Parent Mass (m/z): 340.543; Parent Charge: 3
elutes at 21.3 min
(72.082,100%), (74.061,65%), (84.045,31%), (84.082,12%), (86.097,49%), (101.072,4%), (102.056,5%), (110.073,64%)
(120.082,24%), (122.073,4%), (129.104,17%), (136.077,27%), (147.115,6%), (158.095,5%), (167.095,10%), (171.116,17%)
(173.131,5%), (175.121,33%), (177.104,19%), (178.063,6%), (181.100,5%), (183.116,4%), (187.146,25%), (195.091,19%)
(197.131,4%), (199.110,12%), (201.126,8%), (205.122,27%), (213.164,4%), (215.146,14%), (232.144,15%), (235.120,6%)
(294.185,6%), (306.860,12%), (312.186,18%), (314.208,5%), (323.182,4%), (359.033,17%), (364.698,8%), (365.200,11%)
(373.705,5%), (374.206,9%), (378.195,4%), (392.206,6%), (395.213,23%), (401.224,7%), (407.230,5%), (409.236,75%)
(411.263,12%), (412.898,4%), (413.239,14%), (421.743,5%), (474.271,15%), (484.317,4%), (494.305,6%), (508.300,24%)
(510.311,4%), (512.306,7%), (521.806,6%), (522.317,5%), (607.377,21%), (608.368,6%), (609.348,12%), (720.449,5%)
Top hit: TPTLVVPHR
Conf.: very high
Runners-up: none close
Chemical formula: C46H78N14O12; Calculated monoisotopic mass: 1018.5924 Da; Explained intensity: 60%; Backbone bonds with an ion: 8 of 8; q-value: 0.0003; Taxon: Homo sapiens
Peaks accounted for:
mz,ion
72.082,Imm-V
409.236,y3
74.061,a1
110.073,Imm-H
86.097,Imm-L/I
175.121,y1
205.122,y3++
508.300,y4
607.377,y5
312.186,y2
171.116,a2
413.239,b4
411.263,y7++
306.860,y8+++
199.110,b2
512.306,b5
235.120,int. PH
392.206,y3-NH3
494.305,b5-H2O
181.100,b2-H2O
720.449,y6
314.208,int. TLV
158.095,y1-NH3
197.131,int. VP
213.164,int. LV
510.311,p++
484.317,a5

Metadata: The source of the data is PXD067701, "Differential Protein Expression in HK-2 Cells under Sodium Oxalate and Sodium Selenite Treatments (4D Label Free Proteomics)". The specimen is from Homo sapiens. Sample conditions: strain: HK-2; material: cells; treatment: sodium oxalate. The proteins underwent trypsin digestion. The measurements used Q Exactive as the mass spectrometer and HCD for fragmentation.